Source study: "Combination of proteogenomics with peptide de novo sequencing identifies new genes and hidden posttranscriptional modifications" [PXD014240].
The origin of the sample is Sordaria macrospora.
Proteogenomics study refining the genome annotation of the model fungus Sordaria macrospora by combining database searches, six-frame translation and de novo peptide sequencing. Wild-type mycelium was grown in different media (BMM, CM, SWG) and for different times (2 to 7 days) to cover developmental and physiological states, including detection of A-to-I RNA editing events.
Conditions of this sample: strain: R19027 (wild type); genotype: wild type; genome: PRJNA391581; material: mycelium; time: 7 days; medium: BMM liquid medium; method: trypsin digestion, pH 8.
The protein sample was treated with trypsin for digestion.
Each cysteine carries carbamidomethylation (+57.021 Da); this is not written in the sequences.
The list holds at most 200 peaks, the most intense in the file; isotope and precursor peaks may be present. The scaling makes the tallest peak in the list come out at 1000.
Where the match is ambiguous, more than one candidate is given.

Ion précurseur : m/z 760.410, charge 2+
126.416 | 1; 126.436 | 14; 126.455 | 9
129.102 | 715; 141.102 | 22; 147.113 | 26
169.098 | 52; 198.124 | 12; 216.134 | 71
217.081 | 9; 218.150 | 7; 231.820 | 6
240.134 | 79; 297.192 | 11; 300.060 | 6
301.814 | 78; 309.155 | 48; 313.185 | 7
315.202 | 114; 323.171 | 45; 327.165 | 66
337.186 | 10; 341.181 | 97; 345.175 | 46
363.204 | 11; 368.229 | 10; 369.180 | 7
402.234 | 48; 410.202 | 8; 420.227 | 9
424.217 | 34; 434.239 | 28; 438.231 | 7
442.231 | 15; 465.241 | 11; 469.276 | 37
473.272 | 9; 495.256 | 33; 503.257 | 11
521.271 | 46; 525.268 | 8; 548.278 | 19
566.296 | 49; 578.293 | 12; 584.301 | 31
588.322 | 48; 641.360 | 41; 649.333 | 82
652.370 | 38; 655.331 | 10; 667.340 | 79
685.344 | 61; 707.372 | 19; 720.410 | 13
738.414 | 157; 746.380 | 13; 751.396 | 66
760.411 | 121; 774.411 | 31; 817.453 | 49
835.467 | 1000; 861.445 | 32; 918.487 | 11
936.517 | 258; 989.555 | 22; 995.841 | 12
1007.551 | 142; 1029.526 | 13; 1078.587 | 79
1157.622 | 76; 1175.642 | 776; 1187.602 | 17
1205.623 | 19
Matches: {"ESKPAATPPPAASPAK": 0.99}
Calculated monoisotopic mass: 1518.8042 Da; Share of listed intensity explained: 90%; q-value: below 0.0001; Source protein: TATA element modulatory factor 1 TATA binding domain-containing protein (SMACR_00482, A0A8S9A1P1); Residues: 44-59; Stretches of unproven order: E1-S2, P10-A11
Ion assignments:
| m/z | ion |
|---|---|
| 129.102 | y1-H2O |
| 141.102 | PA-CO internal |
| 147.113 | y1 |
| 169.098 | PA internal |
| 198.124 | SK-H2O internal |
| 216.134 | SK internal |
| 217.081 | b2 |
| 218.150 | y2 |
| 240.134 | PAA internal |
| 297.192 | y3-H2O |
| 313.185 | SKP internal |
| 315.202 | y3 |
| 327.165 | b3-H2O |
| 337.186 | PPAA internal |
| 341.181 | PAAT internal |
| 345.175 | b3 |
| 363.204 | PPPA internal |
| 368.229 | KPAA internal |
| 402.234 | y4 |
| 424.217 | b4-H2O |
| 434.239 | PPPAA internal |
| 438.231 | PAATP internal |
| 442.231 | b4 |
| 473.272 | y5 |
| 495.256 | b5-H2O |
| 521.271 | PPPAAS internal |
| 566.296 | b6-H2O |
| 584.301 | b6 |
| 588.322 | y13^2 |
| 641.360 | y7 |
| 652.370 | y14^2 |
| 667.340 | b7-H2O |
| 685.344 | b7 |
| 738.414 | y8 |
| 751.396 | prec-H2O^2 |
| 760.411 | prec^2 |
| 817.453 | y9-H2O |
| 835.467 | y9 |
| 861.445 | b9-H2O |
| 936.517 | y10 |
| 1007.551 | y11 |
| 1029.526 | b11-H2O |
| 1078.587 | y12 |
| 1157.622 | y13-H2O |
| 1175.642 | y13 |
| 1187.602 | b13-H2O |
| 1205.623 | b13 |